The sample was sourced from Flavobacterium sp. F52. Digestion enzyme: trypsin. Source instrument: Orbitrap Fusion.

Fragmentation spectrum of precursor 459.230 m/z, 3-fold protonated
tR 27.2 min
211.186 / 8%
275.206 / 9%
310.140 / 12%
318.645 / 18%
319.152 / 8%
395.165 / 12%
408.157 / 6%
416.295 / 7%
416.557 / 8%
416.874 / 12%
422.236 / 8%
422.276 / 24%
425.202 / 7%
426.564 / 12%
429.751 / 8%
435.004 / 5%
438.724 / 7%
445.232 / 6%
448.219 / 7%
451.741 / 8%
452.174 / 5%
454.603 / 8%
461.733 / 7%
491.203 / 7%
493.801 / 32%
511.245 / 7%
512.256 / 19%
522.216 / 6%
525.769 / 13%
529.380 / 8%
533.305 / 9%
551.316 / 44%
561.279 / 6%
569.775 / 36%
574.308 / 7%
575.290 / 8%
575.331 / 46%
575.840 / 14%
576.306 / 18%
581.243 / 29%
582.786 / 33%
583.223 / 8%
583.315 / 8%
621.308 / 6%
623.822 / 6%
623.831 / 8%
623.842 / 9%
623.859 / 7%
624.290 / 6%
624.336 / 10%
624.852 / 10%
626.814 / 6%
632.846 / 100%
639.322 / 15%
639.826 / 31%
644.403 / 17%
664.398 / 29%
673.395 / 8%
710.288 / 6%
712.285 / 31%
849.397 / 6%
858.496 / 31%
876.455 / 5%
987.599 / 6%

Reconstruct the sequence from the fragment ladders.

The precursor, m/z 459.230 with charge state 3+, has neutral mass 1374.668 Da.

y series, C-terminal end first, starting from the mass of water plus a proton (19.018):
y2 275.206: +256.188 = a gap consistent with K + K
y3 422.276: +147.070 = F
y4 551.316: +129.040 = E
y5 664.398: +113.082 = L/I
Spacing between the final y ion and MH+: 711.28 = a gap, left open

b series, N-terminal residue first, counted from a proton (1.007):
b ion 395.165: +394.158 = a gap, left open
b ion 581.243: +186.078 = W
b ion 712.285: +131.042 = M

So far the sequence reads [394.158]WMLEF[256.188], with masses in place of the unread parts. I and L are not distinguished.

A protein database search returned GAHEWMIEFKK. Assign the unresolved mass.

394.158 Da is GAHE, whose residues add up to 394.160.
256.188 Da is KK, whose residues add up to 256.190.
Calculated mass 1374.675 Da; observed 1374.668 Da.

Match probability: 99%
Matched peaks: 275.206 (y_2 +KK) | 422.276 (y_3 +F) | 551.316 (y_4 +E) | 664.398 (y_5 +I) | 395.165 (b_4) | 581.243 (b_5 +W) | 712.285 (b_6 +M) | 533.305 (y_4-H2O)